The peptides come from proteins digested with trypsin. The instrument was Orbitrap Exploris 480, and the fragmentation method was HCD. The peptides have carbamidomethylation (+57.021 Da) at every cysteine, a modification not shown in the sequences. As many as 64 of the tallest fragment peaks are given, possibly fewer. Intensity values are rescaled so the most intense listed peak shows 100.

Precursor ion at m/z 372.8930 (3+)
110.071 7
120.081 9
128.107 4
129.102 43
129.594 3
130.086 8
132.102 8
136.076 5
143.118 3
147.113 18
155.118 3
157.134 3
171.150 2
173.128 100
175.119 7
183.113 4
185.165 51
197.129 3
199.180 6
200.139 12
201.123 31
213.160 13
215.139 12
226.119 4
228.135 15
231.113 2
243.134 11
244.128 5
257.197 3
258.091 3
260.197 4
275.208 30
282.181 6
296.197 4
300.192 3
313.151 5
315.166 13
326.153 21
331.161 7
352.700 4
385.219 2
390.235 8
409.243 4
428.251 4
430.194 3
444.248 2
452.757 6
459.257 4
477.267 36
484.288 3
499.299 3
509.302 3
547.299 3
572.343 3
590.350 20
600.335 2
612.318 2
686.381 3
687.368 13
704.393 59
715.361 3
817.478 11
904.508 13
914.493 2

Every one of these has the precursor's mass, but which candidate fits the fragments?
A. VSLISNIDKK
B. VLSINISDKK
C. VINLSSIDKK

Option: B; peptide: VLSINISDKK.

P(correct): 0.99
Peak assignments: LS-CO internal (173.128) | y6+ (704.393) | a2+ (185.165) | y1-H2O+ (129.102) | y4+ (477.267) | LS internal (201.123) | y2+ (275.208) | y5+ (590.350) | y1+ (147.113) | IN internal (228.135) | SIN internal (315.166) | y6-NH3+ (687.368) | b2+ (213.160) | y8+ (904.508) | IN-CO internal (200.139) | y7+ (817.478) | y3+ (390.235) | y1-NH3+ (130.086) | SDK internal (331.161) | y8++ (452.757) | b3-H2O+ (282.181) | DK internal (244.128) | SDK-H2O internal (313.151) | y4-H2O+ (459.257) | y7++ (409.243) | LSIN internal (428.251) | LS-H2O internal (183.113) | y6++ (352.700) | y6-H2O+ (686.381) | NISD internal (430.194) | y2-H2O+ (257.197) | b3+ (300.192) | y9++ (509.302) | y2-NH3++ (129.594) | y5-H2O+ (572.343) | y8-NH3++ (444.248)